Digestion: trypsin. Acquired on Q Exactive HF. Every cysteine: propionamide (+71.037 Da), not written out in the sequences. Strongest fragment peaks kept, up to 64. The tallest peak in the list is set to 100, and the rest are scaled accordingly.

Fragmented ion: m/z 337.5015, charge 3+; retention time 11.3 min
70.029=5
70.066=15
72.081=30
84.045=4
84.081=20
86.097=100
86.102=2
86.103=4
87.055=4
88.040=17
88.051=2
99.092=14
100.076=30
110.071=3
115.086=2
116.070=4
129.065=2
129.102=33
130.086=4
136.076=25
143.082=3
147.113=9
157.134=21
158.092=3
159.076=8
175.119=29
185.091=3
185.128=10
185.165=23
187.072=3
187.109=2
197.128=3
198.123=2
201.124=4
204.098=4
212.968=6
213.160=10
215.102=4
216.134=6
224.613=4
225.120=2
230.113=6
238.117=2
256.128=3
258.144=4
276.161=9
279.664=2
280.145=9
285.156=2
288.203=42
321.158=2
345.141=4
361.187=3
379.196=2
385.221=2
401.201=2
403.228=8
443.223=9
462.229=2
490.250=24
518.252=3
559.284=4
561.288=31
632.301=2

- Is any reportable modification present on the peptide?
  No, none to report.

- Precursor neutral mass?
  1009.483 Da; that is (m/z − 1.00728) times 3.

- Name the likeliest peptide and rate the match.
  SKYNDDIR (0.99)

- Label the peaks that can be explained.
  m/z 84.081: immonium K-NH3
m/z 86.097: immonium L/I
m/z 87.055: immonium N
m/z 88.040: immonium D
m/z 136.076: immonium Y
m/z 158.092: y1-NH3
m/z 175.119: y1
m/z 198.123: b2-H2O
m/z 216.134: b2
m/z 238.117: b4-H2O^2+
m/z 288.203: y2
m/z 361.187: b3-H2O
m/z 379.196: b3
m/z 385.221: y3-H2O
m/z 403.228: y3
m/z 462.229: y7^2+
m/z 518.252: y4
m/z 632.301: y5

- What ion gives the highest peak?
  m/z 86.097, ion immonium L/I, the immonium ion of leucine or isoleucine.

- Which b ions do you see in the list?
  b2 and b3.

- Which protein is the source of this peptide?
  Mitochondrial fission 1 protein (FIS1, Q3T0I5), residues 45 to 52.